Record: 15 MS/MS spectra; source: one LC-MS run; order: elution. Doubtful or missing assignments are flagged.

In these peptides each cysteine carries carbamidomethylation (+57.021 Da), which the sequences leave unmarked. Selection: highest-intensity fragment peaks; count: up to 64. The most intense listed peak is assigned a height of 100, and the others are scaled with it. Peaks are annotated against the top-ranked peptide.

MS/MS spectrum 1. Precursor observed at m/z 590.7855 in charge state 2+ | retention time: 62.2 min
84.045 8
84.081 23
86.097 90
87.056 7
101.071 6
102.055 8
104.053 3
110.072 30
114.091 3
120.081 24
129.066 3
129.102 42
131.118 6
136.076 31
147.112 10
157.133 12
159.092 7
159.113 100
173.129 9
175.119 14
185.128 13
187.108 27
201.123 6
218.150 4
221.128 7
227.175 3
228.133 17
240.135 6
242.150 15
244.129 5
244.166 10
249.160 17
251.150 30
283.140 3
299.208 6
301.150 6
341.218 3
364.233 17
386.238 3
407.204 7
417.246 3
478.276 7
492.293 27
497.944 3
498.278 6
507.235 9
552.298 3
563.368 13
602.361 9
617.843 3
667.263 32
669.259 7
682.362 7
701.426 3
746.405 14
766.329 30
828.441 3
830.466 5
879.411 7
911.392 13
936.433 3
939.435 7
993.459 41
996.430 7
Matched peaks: 159.113 is a2, 86.097 is immonium L/I, 993.459 is y9, 667.263 is y5, 766.329 is y6, 187.108 is b2, 228.133 is internal GGL, 175.119 is y1, 507.235 is y4, 879.411 is y7, 87.056 is immonium N, 301.150 is b4, 244.129 is b3, 936.433 is y8, 283.140 is b4-H2O, 104.053 is immonium M
Best hit: SVGGLVCSMNR picked at isotope +1 [very strong, 99%]
Mods: only the fixed ones

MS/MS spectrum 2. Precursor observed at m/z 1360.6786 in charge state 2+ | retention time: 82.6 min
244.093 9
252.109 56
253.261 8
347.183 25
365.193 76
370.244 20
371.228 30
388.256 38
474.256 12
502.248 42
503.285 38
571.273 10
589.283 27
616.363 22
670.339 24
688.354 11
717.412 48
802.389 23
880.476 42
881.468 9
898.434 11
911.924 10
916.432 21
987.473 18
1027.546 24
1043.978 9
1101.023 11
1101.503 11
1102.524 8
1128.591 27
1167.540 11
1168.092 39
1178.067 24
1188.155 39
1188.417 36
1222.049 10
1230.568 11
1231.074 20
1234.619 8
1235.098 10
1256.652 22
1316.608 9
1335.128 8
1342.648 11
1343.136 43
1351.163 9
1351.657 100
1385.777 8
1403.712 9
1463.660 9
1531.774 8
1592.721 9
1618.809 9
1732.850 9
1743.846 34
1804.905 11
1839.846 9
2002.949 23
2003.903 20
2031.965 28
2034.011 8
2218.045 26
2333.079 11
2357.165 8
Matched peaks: 1351.657 is precursor-NH3++, 365.193 is b3, 252.109 is b2, 717.412 is y6, 880.476 is y7, 502.248 is b4, 503.285 is y4, 388.256 is y3, 371.228 is y3-NH3, 2031.965 is y17, 589.283 is b5, 1128.591 is y9, 2218.045 is y19, 347.183 is b3-H2O, 1178.067 is y20++, 670.339 is b6-H2O, 1027.546 is y8, 802.389 is b7, 1256.652 is y10, 616.363 is y5, 916.432 is b8, 370.244 is y3-H2O, 1231.074 is b21++ iso1, 987.473 is b9, 474.256 is a4, 688.354 is b6, 1230.568 is b21++, 1101.503 is b10, 898.434 is b8-H2O, 1101.023 is y19-NH3++, 1222.049 is b21-NH3++, 571.273 is b5-H2O, 911.924 is b16-NH3++, 1839.846 is b16, 1463.660 is b13, 1316.608 is b12, 1403.712 is y11, 1043.978 is b18-NH3++, 1351.163 is precursor-H2O++, 244.093 is internal DQ, 1732.850 is y14, 1618.809 is y13, 1531.774 is y12, 1234.619 is y21++
Best hit: NHLHSVNNANSQFQTFYTLDQIK picked at isotope +1 [strong, 90%]
Mods: none

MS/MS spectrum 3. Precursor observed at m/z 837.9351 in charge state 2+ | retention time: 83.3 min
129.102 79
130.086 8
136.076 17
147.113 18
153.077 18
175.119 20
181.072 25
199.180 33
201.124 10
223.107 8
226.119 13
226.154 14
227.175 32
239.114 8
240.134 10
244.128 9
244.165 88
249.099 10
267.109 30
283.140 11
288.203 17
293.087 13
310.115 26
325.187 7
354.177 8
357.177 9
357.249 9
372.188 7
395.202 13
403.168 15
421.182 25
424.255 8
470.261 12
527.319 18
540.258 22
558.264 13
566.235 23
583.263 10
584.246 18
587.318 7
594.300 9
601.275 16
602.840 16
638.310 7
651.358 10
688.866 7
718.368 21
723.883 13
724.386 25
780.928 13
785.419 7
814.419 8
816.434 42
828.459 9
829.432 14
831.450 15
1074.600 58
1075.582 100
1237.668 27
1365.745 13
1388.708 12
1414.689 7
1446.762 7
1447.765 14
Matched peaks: 244.165 is y2, 129.102 is y1-H2O, 1074.600 is y9, 1237.668 is y10, 310.115 is b2, 181.072 is b1, 421.182 is b3-NH3, 147.113 is y1, 153.077 is a1, 584.246 is b4-NH3, 136.076 is immonium Y, 601.275 is b4, 226.154 is y2-H2O, 829.432 is precursor-NH3++, 1365.745 is y11, 583.263 is b4-H2O, 651.358 is y5, 357.249 is y3, 594.300 is b9++, 424.255 is internal PLNV, 130.086 is y1-NH3, 1414.689 is b11-NH3, 325.187 is internal PLN, 587.318 is internal PLNVY
Best hit: (carb)-HEKYPLNVYMLPK [strong, 85%]; or anything else [very weak, 15%]
Mods: carbamylation on the N-terminus

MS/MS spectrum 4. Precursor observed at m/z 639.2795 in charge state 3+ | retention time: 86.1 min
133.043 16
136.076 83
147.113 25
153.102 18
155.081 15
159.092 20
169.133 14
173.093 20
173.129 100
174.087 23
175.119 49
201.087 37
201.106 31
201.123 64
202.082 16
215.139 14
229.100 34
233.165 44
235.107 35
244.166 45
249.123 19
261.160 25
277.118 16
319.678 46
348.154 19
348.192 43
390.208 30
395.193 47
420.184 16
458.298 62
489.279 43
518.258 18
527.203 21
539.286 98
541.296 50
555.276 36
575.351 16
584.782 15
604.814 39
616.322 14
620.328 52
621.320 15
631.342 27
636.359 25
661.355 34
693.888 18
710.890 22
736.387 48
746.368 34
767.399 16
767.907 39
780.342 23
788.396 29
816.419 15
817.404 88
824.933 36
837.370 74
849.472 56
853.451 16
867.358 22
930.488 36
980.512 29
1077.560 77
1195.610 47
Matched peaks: 136.076 is immonium Y, 620.328 is y6-H2O, 541.296 is y5, 319.678 is y6++, 244.166 is y2, 201.087 is b2, 147.113 is y1, 173.093 is a2, 348.154 is b3, 133.043 is immonium C(cam), 767.399 is y7, 621.320 is y6-NH3
Best hit: AEFYGCTDGFEPPAEPK picked at isotope +1 [strong, 90%]
Mods: only the fixed ones

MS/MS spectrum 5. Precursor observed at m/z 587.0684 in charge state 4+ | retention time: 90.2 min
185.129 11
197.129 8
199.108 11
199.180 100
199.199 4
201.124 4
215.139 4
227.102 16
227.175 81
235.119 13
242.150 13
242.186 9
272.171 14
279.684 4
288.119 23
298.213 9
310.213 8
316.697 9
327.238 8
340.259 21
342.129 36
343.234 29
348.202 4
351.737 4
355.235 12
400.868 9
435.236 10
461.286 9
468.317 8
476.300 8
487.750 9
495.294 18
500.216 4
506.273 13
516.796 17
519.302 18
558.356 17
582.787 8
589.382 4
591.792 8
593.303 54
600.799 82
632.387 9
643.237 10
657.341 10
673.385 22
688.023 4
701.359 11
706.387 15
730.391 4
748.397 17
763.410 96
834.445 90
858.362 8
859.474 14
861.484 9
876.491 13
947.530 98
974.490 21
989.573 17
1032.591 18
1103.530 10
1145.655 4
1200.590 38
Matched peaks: 600.799 is y10++, 1200.590 is y10, 342.129 is internal PED, 343.234 is y3, 288.119 is internal SAE, 673.385 is y6, 974.490 is y8, 519.302 is b4, 1032.591 is b9, 516.796 is b9++, 558.356 is y5, 859.474 is y7, 1103.530 is y9, 643.237 is internal PEDWD, 657.341 is y11++, 400.868 is y10+++, 316.697 is b5++, 632.387 is b5, 487.750 is y8++, 461.286 is internal PHLL, 476.300 is internal KPHL, 591.792 is y10-H2O++, 730.391 is y19+++, 348.202 is internal PHL, 279.684 is y5++, 1145.655 is b10
Best hit: (carb)-LKPHLLSAEIPEDWDSKPVK [very weak, 30%]; or anything else [moderate, 70%]

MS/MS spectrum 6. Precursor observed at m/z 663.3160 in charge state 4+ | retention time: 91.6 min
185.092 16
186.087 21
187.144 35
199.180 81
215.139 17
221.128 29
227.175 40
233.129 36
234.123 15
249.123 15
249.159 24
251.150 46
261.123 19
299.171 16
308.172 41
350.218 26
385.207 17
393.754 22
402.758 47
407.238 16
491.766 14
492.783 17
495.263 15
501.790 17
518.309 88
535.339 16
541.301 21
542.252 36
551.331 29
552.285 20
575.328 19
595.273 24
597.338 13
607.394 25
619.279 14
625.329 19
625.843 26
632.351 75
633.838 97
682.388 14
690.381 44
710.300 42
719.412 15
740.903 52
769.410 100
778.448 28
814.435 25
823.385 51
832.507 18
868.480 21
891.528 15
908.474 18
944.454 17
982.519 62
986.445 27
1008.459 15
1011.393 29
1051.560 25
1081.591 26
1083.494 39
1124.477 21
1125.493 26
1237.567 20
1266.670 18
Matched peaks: 552.285 is y5, 575.328 is b6, 1008.459 is b10
Best hit: AAHPVVASCDLDGMVCLWNPHNGK picked at isotope +2 [weak, 45%]; or anything else [weak, 55%]

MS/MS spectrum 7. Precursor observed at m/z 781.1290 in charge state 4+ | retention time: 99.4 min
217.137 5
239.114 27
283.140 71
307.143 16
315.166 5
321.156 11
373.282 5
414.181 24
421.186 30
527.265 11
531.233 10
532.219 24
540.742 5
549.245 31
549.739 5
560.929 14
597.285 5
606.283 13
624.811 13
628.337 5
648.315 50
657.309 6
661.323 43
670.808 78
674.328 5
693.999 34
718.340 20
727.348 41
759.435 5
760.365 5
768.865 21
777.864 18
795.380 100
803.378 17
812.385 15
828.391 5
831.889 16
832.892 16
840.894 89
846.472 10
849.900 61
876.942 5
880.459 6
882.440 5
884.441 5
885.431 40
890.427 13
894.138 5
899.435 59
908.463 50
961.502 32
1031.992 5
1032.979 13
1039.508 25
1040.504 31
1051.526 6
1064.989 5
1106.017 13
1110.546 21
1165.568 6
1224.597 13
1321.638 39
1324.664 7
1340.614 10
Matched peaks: 795.380 is y6, 840.894 is b16-H2O++, 670.808 is b12++, 283.140 is internal PNA, 849.900 is b16++, 899.435 is b17++, 908.463 is y7, 648.315 is y5, 661.323 is y11++, 727.348 is b13++, 1321.638 is y11, 693.999 is b20+++, 1040.504 is b20++, 549.245 is y4, 421.186 is y3, 239.114 is b2, 1039.508 is y8, 414.181 is internal PNAM, 532.219 is y4-NH3, 1110.546 is y9, 768.865 is b14-H2O++, 718.340 is b13-H2O++, 777.864 is b14++, 307.143 is y2, 812.385 is b15-H2O++, 890.427 is b17-H2O++, 1106.017 is b21++, 1224.597 is y10, 606.283 is b11++, 527.265 is internal PNAMI, 531.233 is y4-H2O, 1340.614 is b12, 1031.992 is b20-NH3++, 597.285 is b11-H2O++, 549.739 is b10++, 540.742 is b10-H2O++
Best hit: HTISDRDGESIELTSGVPNAMIFVQNCK picked at isotope +3 [very strong, 99%]
Mods: only the fixed ones

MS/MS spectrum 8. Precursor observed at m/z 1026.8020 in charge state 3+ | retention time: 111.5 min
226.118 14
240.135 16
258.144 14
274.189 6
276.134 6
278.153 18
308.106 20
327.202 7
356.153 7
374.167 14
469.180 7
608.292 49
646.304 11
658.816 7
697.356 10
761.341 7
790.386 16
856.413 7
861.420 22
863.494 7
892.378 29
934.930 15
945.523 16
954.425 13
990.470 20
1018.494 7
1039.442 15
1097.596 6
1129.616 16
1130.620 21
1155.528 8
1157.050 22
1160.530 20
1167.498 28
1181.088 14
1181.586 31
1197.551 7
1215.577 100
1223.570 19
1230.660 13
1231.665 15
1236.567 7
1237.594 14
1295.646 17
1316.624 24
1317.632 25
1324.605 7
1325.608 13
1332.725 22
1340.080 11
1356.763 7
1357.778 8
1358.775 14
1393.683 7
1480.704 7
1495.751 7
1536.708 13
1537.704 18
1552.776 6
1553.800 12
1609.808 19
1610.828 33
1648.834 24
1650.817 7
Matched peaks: 1215.577 is y10, 608.292 is y10++, 1317.632 is y11 iso1, 1316.624 is y11, 861.420 is y7, 308.106 is b2, 990.470 is y8, 1537.704 is y13 iso1, 790.386 is y6, 1325.608 is b11, 1536.708 is y13, 658.816 is y11++, 327.202 is internal QVV, 274.189 is y2
Best hit: FCPSYQAVQLMSQGYTPQEACEQVVR picked at isotope +2 [moderate, 70%]; or FCPSYQAVQLMSQ(deam)GYTPQEACEQVVR picked at isotope +1 [very weak, 5%]; or FCPSYQAVQ(deam)LMSQGYTPQEACEQVVR picked at isotope +1 [very weak, 5%]; or FCPSYQ(deam)AVQLMSQGYTPQEACEQVVR picked at isotope +1 [very weak, 5%]
The extra dalton could be deamidation or an isotope peak.

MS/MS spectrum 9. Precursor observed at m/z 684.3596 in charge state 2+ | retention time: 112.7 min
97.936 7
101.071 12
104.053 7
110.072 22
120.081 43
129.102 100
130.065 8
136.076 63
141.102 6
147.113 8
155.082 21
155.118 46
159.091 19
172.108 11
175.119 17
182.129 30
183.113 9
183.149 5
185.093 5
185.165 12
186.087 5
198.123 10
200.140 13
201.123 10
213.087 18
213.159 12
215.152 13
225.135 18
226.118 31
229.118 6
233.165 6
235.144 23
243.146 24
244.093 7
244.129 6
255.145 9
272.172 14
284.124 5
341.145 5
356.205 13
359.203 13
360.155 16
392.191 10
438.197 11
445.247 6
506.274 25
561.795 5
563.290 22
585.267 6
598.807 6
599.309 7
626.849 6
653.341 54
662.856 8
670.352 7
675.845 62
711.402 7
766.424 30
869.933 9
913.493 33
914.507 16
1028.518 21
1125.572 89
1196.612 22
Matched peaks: 1125.572 is y9, 675.845 is precursor-NH3++, 653.341 is y5, 120.081 is immonium F, 913.493 is y7, 226.118 is b2-NH3, 766.424 is y6, 506.274 is y4, 243.146 is b2, 563.290 is y9++, 1196.612 is y10, 1028.518 is y8, 213.087 is internal PD, 225.135 is b2-H2O, 175.119 is y1, 360.155 is internal PDF, 272.172 is y2, 215.152 is a2, 359.203 is y3, 172.108 is b1, 438.197 is b4-NH3, 255.145 is y2-NH3, 599.309 is y10++ iso1, 585.267 is b5-NH3, 598.807 is y10++, 185.093 is internal SP, 284.124 is internal APD
Best hit: (carb)-KAPDFIFFSPR [strong, 90%]
Mods: carbamylation on the N-terminus

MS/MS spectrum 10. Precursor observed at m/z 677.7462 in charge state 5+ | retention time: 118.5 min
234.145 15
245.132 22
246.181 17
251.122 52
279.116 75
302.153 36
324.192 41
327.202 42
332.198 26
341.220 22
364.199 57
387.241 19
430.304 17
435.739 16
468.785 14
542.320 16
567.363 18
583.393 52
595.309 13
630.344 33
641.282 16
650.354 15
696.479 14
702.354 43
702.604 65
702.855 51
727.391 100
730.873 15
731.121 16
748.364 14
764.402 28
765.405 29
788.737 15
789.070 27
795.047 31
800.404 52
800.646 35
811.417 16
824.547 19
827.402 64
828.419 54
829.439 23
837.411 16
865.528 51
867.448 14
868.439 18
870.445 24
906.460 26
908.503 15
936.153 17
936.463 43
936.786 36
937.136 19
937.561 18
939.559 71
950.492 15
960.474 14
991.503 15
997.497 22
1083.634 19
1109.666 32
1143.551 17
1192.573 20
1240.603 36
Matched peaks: 827.402 is y21+++, 1240.603 is y21++, 795.047 is y20+++, 332.198 is b3, 1143.551 is y19++, 435.739 is y7++, 234.145 is y2, 595.309 is y5
Best hit: AIFMIPTKPPPTFRDPGQWSEDFKDFVSK picked at isotope +3 [strong, 90%]
Mods: none

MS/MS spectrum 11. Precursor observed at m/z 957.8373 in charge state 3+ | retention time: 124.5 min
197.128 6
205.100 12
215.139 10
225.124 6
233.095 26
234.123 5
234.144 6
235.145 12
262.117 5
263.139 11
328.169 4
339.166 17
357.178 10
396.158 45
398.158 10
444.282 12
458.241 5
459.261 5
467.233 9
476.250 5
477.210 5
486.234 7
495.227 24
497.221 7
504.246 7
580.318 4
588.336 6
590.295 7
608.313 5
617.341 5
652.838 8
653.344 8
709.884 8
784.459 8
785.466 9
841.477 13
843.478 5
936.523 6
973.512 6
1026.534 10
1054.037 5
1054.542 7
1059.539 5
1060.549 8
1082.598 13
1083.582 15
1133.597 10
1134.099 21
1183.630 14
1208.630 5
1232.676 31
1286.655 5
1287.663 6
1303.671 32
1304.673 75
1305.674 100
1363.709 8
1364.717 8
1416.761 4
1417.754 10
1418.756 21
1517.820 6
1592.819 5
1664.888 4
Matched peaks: 1304.673 is y25-H2O++, 1232.676 is y12, 1134.099 is y22++ iso1, 339.166 is b3-H2O, 1026.534 is y20++, 357.178 is b3, 215.139 is a2, 1133.597 is y22++, 1364.717 is y13 iso1, 1363.709 is y13, 486.234 is b4-H2O, 504.246 is b4, 973.512 is b9-H2O, 225.124 is b2-H2O, 936.523 is y9, 1592.819 is y15, 476.250 is a4
Best hit: ELNFVTISSTLATQMPQASGAAYALKR picked at isotope +3 [strong, 90%]
Mods: none

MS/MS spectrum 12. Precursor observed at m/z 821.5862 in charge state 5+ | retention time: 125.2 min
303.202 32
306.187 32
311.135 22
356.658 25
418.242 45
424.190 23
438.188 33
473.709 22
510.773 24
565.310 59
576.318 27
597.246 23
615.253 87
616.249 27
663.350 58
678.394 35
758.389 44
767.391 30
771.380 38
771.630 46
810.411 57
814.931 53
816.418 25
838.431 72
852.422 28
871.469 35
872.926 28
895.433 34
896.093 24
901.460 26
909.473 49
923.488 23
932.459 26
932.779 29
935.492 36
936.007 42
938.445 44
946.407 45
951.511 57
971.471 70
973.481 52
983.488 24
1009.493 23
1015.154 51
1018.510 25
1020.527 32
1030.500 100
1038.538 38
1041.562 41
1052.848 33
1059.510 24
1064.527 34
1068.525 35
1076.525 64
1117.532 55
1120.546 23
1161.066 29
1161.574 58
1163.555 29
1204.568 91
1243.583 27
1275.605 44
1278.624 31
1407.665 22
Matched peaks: 615.253 is b6, 1076.525 is y17++, 1161.574 is y19++, 951.511 is y7, 946.407 is b9, 1278.624 is y21++, 1163.555 is y29+++, 1243.583 is y10-NH3, 1059.510 is b10, 597.246 is b6-H2O, 1407.665 is y23++
Best hit: QSGMPNPYAIMVEEAYGLDKMEFLQGHDN(deam)EQIYRK picked at isotope +1 [weak, 40%]; or QSGMPNPYAIMVEEAYGLDKMEFLQGHDNEQ(deam)IYRK picked at isotope +1 [very weak, 10%]; or QSGMPNPYAIMVEEAYGLDKMEFLQ(deam)GHDNEQIYRK picked at isotope +1 [very weak, 10%]; or anything else [weak, 40%]

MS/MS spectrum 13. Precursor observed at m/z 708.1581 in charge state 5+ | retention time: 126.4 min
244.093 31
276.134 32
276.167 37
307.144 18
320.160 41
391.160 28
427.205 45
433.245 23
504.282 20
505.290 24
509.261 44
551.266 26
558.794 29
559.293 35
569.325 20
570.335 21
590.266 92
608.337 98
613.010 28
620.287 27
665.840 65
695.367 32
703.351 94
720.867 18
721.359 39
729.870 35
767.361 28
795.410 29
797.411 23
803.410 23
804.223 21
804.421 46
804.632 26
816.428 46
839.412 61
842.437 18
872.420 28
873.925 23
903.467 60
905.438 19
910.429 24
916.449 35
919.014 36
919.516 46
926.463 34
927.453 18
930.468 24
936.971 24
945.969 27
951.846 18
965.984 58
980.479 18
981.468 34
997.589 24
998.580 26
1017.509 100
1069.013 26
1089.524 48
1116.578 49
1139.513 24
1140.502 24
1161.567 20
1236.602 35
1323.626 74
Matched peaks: 1017.509 is y8, 608.337 is internal PKEPGV, 703.351 is y5, 590.266 is y4, 1323.626 is b11, 665.840 is y11++, 839.412 is b14++, 903.467 is y7, 965.984 is b17++, 1116.578 is y9, 1089.524 is b9, 816.428 is y6, 427.205 is y3, 509.261 is y8++, 721.359 is y12-NH3++, 1236.602 is b10, 559.293 is y9++ iso1, 729.870 is y12++, 916.449 is b16++, 926.463 is b8, 276.134 is internal FQ, 244.093 is internal DQ, 558.794 is y9++, 391.160 is internal FQD, 803.410 is y13++, 720.867 is y12-H2O++
Best hit: ALDQIRDNYFSPKEPGVFQDVVNSLLYHDR picked at isotope +1 [very strong, 98%]
Mods: none

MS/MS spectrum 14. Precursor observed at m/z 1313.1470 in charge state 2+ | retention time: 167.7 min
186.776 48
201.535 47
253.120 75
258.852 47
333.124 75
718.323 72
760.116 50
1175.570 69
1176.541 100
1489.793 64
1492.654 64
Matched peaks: 333.124 is b3, 1175.570 is y9
Best hit: SNMLLELFCQVIHESCFNILR picked at isotope +2 [weak, 40%]; or anything else [weak, 60%]

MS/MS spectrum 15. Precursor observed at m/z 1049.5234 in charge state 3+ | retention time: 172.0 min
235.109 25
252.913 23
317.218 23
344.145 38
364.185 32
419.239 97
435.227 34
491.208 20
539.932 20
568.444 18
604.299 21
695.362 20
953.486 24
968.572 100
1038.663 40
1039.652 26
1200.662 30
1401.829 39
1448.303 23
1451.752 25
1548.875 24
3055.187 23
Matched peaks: 968.572 is y9, 344.145 is b3, 1200.662 is y11, 317.218 is y3, 604.299 is b5, 491.208 is b4
Best hit: DIDFLGPEQIDEPLSEFMTPLNDLVVAK picked at isotope +1 [weak, 50%]; or DIDFLGPEQ(deam)IDEPLSEFMTPLNDLVVAK [very weak, 10%]; or anything else [weak, 40%]
The extra dalton could be deamidation or an isotope peak.

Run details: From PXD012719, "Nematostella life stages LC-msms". Sample source (organism): Nematostella vectensis. Protease used: trypsin. Setup: Q Exactive, HCD.